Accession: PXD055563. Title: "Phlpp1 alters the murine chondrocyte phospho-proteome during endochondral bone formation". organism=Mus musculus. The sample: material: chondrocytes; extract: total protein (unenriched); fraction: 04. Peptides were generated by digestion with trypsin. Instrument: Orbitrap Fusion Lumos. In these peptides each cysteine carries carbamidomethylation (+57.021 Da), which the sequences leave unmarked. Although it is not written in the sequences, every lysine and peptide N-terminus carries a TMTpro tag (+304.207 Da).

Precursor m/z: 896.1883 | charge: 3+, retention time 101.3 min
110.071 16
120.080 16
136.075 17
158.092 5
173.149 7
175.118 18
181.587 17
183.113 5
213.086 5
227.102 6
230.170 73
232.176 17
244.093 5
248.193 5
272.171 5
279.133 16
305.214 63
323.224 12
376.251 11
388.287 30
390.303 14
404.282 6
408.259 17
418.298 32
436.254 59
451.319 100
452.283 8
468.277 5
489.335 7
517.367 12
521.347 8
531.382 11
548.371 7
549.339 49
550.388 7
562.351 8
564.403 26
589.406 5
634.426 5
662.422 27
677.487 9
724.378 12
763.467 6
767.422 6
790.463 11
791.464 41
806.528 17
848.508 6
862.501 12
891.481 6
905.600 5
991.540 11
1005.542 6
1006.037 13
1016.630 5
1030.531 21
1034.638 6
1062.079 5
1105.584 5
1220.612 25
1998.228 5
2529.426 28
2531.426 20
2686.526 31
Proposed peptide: MLLEAENDKEVEILK
Match confidence: confident, 99%
Other contenders: none
Chemical formula: C101[13C]21H207N21[15N]6O36S | Theoretical neutral mass: 2685.5444 Da | Precursor error: -0.5 ppm | Share of listed intensity explained: 52% | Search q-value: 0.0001 | From protein: Protein furry homolog (Fry, E9Q8I9) | Precursor neutral mass: 2685.543 Da
Fragment matches: 244.093 int. EN; 305.214 cleaved tag; 408.259 a1; 436.254 b1; 451.319 y1; 521.347 a2; 549.339 b2; 562.351 int. KE; 564.403 y2; 634.426 a3; 662.422 b3; 677.487 y3; 763.467 a4; 790.463 int. KEVE; 791.464 b4; 806.528 y4; 848.508 y9²⁺; 862.501 b5; 891.481 b10²⁺; 905.600 y5; 991.540 b6; 1005.542 b12²⁺; 1006.037 b12²⁺+i; 1016.630 y6-H2O; 1034.638 y6; 1062.079 b13²⁺; 1105.584 b7; 1220.612 b8